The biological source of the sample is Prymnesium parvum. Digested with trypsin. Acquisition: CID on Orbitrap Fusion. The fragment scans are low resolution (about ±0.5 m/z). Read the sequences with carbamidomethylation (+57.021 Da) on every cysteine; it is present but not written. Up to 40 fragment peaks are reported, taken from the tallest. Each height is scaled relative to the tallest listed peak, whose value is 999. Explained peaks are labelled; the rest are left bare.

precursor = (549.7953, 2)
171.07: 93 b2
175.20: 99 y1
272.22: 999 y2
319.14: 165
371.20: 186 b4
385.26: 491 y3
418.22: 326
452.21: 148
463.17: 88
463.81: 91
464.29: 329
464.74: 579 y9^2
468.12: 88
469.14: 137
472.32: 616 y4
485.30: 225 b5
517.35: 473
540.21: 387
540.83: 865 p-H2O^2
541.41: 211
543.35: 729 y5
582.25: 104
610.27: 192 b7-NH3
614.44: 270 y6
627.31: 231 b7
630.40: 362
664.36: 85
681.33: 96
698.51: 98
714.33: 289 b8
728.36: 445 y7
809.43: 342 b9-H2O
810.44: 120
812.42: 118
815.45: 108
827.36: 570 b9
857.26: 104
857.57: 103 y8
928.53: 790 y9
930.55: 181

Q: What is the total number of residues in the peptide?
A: 11 residues.

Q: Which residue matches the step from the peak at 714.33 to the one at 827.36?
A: gap=113.03; residue=leucine or isoleucine (L/I); residue mass=113.08

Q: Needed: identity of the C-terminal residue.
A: Residue: arginine (R).

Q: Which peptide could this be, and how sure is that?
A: AVAENAASLPR [99%]

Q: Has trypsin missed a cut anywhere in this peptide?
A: No.